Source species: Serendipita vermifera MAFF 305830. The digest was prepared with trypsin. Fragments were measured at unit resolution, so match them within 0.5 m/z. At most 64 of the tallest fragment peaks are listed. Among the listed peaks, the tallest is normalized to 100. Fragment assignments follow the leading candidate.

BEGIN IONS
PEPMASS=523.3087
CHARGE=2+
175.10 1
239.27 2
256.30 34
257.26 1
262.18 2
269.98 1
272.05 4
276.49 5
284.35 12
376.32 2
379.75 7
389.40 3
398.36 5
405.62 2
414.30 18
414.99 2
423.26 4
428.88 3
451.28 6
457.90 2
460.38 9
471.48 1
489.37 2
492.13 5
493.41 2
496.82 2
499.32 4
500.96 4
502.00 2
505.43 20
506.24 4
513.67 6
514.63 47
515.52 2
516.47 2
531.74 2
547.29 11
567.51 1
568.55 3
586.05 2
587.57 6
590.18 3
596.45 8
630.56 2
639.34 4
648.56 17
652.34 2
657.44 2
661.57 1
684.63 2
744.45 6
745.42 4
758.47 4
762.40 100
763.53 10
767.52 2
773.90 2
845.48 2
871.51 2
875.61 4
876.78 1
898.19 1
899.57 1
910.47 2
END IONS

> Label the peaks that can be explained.
256.30 is a2, 284.35 is b2, 389.40 is y3, 398.36 is b3, 460.38 is y4, 499.32 is b4, 514.63 is precursor-H2O++, 547.29 is y5, 568.55 is b5-H2O, 639.34 is b6-H2O, 648.56 is y6, 657.44 is b6, 744.45 is y7-H2O, 762.40 is y7, 763.53 is y7 M+1, 871.51 is b8, 875.61 is y8, 876.78 is y8 M+1

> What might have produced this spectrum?
[+57.0215]-IINTSAITR
Est. probability: 0.85
Close rivals: something else (confidence 0.15)

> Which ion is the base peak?
Ion: y7. m/z: 762.40. Corresponds to the last 7 residues (NTSAITR), charge 1+.

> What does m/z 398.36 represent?
The ion b3 accounts for m/z 398.36: the first 3 residues (IIN), charge 1+.

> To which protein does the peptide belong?
Laccase (M408DRAFT_327727, A0A0C3ASH0), residues 233 to 241.